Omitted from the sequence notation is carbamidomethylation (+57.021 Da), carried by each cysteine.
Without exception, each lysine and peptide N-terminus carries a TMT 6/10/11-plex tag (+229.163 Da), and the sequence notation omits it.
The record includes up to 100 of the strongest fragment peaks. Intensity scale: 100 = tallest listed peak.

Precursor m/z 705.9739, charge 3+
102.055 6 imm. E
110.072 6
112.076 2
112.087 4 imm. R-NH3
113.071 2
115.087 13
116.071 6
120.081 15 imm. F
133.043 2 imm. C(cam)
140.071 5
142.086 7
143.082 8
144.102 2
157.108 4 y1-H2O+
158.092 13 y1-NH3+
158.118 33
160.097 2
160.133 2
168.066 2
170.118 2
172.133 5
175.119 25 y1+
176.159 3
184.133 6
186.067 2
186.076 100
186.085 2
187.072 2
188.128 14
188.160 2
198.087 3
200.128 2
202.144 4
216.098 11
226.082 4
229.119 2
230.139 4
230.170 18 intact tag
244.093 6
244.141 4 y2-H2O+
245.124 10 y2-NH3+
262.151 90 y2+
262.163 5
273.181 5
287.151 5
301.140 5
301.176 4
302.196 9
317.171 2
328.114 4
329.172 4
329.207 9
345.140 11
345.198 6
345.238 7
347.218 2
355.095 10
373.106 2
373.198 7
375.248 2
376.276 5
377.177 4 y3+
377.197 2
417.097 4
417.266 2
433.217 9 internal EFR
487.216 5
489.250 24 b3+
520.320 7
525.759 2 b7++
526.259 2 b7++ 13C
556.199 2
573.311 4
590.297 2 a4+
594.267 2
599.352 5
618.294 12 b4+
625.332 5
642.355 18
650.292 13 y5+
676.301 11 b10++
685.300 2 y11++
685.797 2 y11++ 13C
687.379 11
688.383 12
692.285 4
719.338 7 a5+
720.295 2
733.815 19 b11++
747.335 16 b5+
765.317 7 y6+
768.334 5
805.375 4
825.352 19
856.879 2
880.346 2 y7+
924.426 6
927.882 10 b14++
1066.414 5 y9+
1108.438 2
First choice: SGDEEFRGEDDLCDSR
Conf.: firm
PTMs: only the fixed ones
Elemental formula: C81[13C]4H131N24[15N]O36S
Precursor error: -0.7 ppm
Cleavages seen: 10 of 15
From protein: A-kinase anchor protein 8 (Akap8, Q9DBR0)
Species: Mus musculus
Order not fixed by the main ion series: S1-D3, F6-R7, G8-E9, L12-C13

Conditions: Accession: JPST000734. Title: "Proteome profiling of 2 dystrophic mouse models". Sample from Mus musculus. The sample: strain: C57BL/6 background; material: tibialis anterior muscle; health: mixed: healthy and Duchenne muscular dystrophy models; time: 16 weeks of age; multiplexed genotypes: wild type, mdx, mdx52 (3 mice each); fraction: IEF fraction 07. Digestion of the proteins employed trypsin. Instrument = Q Exactive; fragmentation = HCD.